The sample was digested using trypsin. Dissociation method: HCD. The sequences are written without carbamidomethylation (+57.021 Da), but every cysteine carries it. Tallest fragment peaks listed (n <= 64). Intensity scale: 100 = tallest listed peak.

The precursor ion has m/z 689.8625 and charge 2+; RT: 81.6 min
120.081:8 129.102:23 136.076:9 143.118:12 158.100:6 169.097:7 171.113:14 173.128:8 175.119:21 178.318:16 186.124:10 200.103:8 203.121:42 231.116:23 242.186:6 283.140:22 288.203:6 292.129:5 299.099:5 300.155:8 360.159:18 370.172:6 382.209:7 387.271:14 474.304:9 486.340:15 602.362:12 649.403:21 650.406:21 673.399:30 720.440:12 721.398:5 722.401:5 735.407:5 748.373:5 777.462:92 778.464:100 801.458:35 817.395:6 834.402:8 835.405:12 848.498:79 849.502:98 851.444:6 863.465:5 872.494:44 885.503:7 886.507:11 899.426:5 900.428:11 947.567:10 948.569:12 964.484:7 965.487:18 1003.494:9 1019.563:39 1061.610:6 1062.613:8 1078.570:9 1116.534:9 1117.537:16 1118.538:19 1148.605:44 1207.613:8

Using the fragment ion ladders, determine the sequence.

A precursor at m/z 689.8625 with charge 2+ means a neutral mass of 1377.710 Da.

y ladder (C-terminus first), start = water + proton (19.018):
y1 175.119: +156.101 = R
y2 288.203: +113.084 = L/I
y3 387.271: +99.068 = V
y4 474.304: +87.033 = S
y5 602.362: +128.058 = Q
y6 673.399: +71.037 = A
y7 801.458: +128.059 = Q
y8 872.494: +71.036 = A
y9 1019.563: +147.069 = F
y10 1148.605: +129.042 = E
Going from the last y ion to the whole peptide (MH+): 230.11 = a gap that may be M + V (this step gives no order)

b ladder as read from the N-terminus, with a proton (1.007) as the base:
b2 231.116: +230.109 = a gap that may be E + T, or M + V (this step gives no order)
b3 360.159: +129.043 = E

Combined: [230.109 Da]EFAQAQSVLR. These steps give only the mass of each gap. Any L could be I.

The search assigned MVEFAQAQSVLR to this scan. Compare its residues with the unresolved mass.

Gap 230.109 -> MV (230.109)
The peptide's calculated mass is 1377.707 Da.

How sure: 0.99
Annotation: y1 +R (175.119), y2 +L (288.203), y3 +V (387.271), y4 +S (474.304), y5 +Q (602.362), y6 +A (673.399), y7 +Q (801.458), y8 +A (872.494), y9 +F (1019.563), y10 +E (1148.605), b2 +MV (231.116), b3 +E (360.159), a2 (203.121), imm F (120.081)
Probably co-isolated: LKESTGMSPANVAGAYVIVR (3+, m/z 688.37): b2 (242.186), y4 (486.340), y5 (649.403), y6 (720.440), y7 (777.462), b8 (834.402), y8 (848.498), y9 (947.567), y10 (1061.610), b11 (1116.534)